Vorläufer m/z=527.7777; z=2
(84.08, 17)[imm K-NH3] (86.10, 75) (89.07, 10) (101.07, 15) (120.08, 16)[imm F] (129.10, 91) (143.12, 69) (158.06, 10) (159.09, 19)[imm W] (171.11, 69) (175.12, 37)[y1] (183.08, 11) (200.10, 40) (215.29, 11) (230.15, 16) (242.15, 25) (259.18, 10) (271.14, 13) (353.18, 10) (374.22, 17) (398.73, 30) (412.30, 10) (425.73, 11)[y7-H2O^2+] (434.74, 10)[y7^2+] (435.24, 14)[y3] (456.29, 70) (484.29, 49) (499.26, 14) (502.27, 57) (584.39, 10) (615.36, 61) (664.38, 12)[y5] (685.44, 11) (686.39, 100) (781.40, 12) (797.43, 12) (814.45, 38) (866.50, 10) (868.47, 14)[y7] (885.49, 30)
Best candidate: WGFTKYPR (strong)
Elemental formula: C52H71N13O11
Calculated monoisotopic mass: 1053.5396 Da
Precursor error: +1.2 ppm
Bonds covered: 4 of 7
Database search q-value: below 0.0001
Protein: Uncharacterized protein (Esi_0148_0063, D8LFF2)
Measured neutral mass: 1053.541 Da
Residues the ladder does not order: G2-F3, T4-K5, Y6-P7
Another precursor seems to contribute: GLAQAIQQAR, charge 2, m/z 528.30; its peaks: b2 171.11, b3 242.15, y3 374.22, y4 502.27, y5 615.36, y6 686.39, y7 814.45, y8 885.49

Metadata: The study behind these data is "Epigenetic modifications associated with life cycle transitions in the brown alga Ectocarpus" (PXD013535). organism=Ectocarpus siliculosus. Sample conditions: strain: Ec32; material: histones from isolated nuclei; extract: acid-extracted histones, SDS-PAGE gel band, protease digest. Digestion: trypsin. Measured on Q Exactive HF-X (HCD).